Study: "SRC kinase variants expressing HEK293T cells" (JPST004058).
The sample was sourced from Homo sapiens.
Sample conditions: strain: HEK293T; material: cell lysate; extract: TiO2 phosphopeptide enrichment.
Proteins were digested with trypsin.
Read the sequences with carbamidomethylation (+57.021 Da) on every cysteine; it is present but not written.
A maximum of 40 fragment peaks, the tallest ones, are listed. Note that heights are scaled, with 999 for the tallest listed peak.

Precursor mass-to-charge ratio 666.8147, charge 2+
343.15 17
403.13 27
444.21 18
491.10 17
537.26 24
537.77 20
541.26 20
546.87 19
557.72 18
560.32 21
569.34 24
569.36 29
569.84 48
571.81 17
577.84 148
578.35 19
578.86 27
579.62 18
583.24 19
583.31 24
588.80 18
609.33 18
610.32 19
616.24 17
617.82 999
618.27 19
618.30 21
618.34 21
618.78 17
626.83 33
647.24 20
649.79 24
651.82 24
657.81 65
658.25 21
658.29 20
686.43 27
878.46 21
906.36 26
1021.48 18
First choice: S[Phospho]RS[Phospho]RTPLISR 0.65 or S[Phospho]RSRTPLIS[Phospho]R 0.10 or S[Phospho]RSRT[Phospho]PLISR 0.10 or other 0.15
Species: Homo sapiens | Neutral mass: 1331.615 Da
Matched peaks (best match):
mz,ion
617.82,parent-H3PO4++
657.81,parent-H2O++
686.43,y6
583.31,y9++
491.10,b3